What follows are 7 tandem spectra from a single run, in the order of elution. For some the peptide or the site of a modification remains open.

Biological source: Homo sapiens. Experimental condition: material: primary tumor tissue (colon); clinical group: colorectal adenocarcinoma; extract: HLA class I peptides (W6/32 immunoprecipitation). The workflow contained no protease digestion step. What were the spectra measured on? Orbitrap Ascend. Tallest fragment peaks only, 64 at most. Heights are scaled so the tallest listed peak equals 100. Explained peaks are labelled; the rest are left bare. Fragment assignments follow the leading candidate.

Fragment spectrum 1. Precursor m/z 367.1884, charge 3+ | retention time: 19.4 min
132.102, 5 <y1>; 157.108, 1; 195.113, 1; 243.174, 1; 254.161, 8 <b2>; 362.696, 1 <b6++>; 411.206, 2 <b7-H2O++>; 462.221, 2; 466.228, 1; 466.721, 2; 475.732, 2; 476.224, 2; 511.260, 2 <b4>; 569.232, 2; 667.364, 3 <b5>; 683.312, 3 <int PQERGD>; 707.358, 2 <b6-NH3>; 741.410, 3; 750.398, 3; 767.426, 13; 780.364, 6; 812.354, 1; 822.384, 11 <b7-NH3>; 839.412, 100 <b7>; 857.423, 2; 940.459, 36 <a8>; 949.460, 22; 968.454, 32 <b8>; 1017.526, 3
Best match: RPQERGDEL, 99%
Calculated mass: 1098.5418 Da
Bond coverage: 6 of 8
Precursor neutral mass: 1098.543 Da
Order not fixed by the main ion series: R1-P2, Q3-E4

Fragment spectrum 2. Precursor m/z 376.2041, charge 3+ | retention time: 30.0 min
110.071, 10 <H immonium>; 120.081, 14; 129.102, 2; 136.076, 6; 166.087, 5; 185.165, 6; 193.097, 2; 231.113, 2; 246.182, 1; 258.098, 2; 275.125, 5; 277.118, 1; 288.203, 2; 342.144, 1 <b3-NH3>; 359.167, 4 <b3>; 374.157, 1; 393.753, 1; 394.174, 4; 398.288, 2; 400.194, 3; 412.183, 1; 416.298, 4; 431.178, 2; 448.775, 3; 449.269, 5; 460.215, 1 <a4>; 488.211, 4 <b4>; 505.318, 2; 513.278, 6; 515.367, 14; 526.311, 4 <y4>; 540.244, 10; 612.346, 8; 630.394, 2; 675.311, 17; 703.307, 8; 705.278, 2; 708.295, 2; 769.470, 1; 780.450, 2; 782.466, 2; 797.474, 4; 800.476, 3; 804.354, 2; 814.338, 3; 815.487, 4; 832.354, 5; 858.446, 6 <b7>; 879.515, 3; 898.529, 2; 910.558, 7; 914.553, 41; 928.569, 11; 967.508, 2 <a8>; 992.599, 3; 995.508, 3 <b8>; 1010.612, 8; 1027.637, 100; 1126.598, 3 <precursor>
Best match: RSDELTRHI, 45%; RSDELTRHL, 45%
These differ only by I and L, which have the same mass.
Precursor neutral mass: 1125.590 Da
Probably mixed in: HHHAGYEQF (3+, m/z 375.83): 166.087 (y1), 275.125 (b2), 412.183 (b3), 540.244 (b5), 703.307 (b6), 832.354 (b7)

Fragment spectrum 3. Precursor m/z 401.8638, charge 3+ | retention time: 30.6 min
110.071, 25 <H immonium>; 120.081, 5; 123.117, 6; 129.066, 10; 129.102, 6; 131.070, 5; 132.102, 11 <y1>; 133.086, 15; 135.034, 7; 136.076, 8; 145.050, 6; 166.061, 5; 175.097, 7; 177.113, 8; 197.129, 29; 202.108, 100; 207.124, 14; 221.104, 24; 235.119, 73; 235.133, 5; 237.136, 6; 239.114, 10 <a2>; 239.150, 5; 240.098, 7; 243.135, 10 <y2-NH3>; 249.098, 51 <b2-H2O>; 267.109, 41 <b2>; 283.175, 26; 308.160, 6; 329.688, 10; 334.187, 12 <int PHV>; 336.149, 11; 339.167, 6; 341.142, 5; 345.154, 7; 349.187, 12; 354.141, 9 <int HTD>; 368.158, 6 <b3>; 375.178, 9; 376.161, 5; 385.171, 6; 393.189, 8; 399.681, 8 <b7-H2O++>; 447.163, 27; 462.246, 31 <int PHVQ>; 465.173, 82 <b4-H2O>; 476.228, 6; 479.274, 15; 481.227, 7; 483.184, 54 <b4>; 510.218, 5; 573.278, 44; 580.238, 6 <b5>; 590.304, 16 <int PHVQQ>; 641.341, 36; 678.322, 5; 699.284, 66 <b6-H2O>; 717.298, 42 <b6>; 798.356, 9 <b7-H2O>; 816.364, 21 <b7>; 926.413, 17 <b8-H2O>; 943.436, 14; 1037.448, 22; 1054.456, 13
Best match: EHTDPHVQQI, 99%
Calculated mass: 1202.5680 Da
Bond coverage: 7 of 9
Precursor neutral mass: 1202.570 Da
Order not fixed by the main ion series: E1-H2

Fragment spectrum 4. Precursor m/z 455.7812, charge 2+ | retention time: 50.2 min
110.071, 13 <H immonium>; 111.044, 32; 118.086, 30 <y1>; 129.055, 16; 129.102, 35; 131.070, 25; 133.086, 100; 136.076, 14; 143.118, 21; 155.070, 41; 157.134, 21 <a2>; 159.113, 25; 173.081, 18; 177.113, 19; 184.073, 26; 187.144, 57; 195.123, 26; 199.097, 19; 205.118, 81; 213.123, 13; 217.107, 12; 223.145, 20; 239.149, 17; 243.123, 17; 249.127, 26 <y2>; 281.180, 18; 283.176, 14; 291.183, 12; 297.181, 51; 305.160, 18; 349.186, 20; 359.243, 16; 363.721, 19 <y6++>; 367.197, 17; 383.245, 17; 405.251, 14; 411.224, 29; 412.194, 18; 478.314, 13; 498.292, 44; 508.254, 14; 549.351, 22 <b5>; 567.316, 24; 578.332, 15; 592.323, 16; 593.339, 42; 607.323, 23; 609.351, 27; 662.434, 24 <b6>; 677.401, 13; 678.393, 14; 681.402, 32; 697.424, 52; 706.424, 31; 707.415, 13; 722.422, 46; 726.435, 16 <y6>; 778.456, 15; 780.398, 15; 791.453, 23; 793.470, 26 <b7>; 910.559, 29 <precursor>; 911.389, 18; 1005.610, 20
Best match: ALHKVIMV, 85%; something else, 15%
Calculated mass: 909.5470 Da
Bond coverage: 4 of 7
Precursor neutral mass: 909.548 Da
Order not fixed by the main ion series: A1-L2, H3-V5

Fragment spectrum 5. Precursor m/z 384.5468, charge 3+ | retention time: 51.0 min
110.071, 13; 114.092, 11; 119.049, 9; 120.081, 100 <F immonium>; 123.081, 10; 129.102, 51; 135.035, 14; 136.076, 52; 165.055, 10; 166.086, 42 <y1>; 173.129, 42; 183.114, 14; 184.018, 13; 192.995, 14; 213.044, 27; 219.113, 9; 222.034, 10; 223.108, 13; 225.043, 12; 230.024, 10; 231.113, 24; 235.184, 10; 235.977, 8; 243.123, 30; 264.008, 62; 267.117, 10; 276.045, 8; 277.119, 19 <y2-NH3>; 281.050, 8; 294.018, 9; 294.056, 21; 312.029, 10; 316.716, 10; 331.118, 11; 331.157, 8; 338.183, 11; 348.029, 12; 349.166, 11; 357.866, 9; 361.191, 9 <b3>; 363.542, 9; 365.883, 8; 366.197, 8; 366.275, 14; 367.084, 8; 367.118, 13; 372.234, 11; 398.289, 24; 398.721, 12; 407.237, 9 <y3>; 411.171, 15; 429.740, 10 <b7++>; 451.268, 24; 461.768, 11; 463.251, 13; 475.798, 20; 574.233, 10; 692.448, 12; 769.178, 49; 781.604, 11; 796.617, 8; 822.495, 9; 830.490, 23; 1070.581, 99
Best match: KTMKQQLQF, 90%
Calculated mass: 1150.6169 Da
Bond coverage: 4 of 8
Precursor neutral mass: 1150.619 Da
Order not fixed by the main ion series: K1-M3, K4-Q6

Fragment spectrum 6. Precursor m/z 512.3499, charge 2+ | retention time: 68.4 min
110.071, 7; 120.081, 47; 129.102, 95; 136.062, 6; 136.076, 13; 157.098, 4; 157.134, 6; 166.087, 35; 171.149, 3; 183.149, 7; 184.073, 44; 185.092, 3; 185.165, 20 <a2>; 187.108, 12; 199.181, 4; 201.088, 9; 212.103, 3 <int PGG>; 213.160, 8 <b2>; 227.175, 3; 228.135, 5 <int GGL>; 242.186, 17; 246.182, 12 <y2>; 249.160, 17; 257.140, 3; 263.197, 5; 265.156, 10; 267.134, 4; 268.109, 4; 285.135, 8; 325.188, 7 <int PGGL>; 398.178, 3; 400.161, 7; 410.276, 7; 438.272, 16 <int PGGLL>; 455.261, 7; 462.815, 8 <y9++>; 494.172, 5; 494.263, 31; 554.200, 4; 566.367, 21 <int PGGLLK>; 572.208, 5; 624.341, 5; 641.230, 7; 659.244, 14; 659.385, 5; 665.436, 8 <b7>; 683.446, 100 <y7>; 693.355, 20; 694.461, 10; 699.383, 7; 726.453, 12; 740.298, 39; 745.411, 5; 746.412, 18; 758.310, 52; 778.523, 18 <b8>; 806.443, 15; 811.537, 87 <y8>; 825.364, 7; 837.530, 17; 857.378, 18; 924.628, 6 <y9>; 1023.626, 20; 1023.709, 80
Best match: VLKPGGLLKV, 99%
Calculated mass: 1022.6852 Da
Bond coverage: 5 of 9
Precursor neutral mass: 1022.685 Da
Order not fixed by the main ion series: P4-L7, K9-V10
Probably mixed in: FHDGDSVVF (2+, m/z 511.73): 166.087 (y1), 265.156 (y2), 285.135 (b2), 400.161 (b3), 572.208 (b5), 659.244 (b6), 758.310 (b7), 857.378 (b8)

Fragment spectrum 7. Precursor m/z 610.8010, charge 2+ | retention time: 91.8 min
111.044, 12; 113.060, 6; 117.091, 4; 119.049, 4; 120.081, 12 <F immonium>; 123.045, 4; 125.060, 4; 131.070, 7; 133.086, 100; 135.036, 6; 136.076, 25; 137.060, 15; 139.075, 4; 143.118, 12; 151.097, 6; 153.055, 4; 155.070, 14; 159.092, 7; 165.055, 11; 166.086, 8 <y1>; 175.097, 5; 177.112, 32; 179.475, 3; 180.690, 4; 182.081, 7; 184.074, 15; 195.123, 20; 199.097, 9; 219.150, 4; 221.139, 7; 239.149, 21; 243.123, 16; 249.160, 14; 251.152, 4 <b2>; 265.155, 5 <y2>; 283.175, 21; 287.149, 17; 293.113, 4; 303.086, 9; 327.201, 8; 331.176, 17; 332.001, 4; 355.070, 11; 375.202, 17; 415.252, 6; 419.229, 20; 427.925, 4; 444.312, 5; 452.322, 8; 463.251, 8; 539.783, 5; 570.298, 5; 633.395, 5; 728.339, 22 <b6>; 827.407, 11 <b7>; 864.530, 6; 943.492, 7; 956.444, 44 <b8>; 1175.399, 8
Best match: LHFSDQVEVF, 99%
Calculated mass: 1219.5873 Da
Bond coverage: 5 of 9
Precursor neutral mass: 1219.587 Da
Order not fixed by the main ion series: L1-H2, F3-Q6